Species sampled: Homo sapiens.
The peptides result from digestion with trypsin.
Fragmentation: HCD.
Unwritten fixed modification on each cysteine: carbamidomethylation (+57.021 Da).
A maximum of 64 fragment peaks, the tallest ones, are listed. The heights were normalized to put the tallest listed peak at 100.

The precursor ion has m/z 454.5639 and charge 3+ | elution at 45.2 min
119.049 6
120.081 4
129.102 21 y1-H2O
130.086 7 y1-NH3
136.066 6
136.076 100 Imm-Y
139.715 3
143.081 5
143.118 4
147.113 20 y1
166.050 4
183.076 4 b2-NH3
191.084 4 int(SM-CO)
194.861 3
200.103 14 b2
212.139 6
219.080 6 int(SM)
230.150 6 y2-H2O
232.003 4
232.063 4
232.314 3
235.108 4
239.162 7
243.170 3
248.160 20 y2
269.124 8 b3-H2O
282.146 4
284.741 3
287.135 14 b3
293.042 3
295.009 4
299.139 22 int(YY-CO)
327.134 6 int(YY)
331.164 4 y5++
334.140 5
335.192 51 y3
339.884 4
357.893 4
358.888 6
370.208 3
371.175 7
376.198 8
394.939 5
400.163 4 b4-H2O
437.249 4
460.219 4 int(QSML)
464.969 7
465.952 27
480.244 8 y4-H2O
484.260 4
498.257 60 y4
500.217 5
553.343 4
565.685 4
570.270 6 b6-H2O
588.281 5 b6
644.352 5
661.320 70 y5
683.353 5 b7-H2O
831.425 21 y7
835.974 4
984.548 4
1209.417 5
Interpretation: AQSMLGLYYSTK [high]
PTMs: none | Molecular formula: C61H96N14O19S | Precursor mass error: +0.1 ppm | Intensity explained: 71% | Cleavages seen: 9 of 11 | Protein match: LRP2-binding protein (LRP2BP, Q9P2M1) | Organism: Homo sapiens | Neutral mass: 1360.670 Da